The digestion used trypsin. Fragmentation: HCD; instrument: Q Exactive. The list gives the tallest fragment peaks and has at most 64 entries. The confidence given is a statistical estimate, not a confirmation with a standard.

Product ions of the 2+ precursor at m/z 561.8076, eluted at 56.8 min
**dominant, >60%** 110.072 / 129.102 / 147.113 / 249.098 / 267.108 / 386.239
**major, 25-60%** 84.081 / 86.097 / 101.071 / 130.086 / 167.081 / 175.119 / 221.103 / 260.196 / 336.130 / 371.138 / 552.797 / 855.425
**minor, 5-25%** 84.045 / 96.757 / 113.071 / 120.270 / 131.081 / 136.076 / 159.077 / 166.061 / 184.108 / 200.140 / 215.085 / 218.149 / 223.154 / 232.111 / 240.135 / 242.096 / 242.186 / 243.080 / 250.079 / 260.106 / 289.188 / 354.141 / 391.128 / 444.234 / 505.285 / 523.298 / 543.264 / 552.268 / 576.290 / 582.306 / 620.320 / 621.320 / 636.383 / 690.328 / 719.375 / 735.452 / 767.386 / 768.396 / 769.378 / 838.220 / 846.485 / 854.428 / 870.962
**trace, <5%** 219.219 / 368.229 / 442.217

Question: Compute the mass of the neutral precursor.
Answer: Multiplying (m/z − 1.00728) by 2 gives a neutral mass of 1121.601 Da.

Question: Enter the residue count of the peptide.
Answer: The peptide has 10 residues.

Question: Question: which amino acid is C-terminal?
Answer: Lysine, written K.

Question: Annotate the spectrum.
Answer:
147.113 → y1
218.149 → y2
289.188 → y3
386.239 → y4
523.298 → y5
636.383 → y6
735.452 → y7
368.229 → y7 2+
260.106 → b2
129.102 → y1-H2O
130.086 → y1-NH3
200.140 → y2-H2O
846.485 → y8-NH3
242.096 → b2-H2O
243.080 → b2-NH3
371.138 → b3-NH3
582.306 → b5-H2O
444.234 → b8-H2O 2+
101.071 → a1
232.111 → a2
552.797 → parent-H2O 2+
240.135 → internal PAA
84.045 → Q-NH3 immonium
84.081 → K-NH3 immonium
86.097 → L/I immonium
110.072 → H immonium

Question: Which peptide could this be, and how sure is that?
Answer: QMQVLHPAAK
Certainty: confident, 99%

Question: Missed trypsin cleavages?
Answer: Zero missed sites.

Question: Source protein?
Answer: T-complex protein 1 subunit delta (TRIADDRAFT_63418, B3SAB2, Trichoplax adhaerens), residues 72 to 81 (shared; other genes: 1).

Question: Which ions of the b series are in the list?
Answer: b2.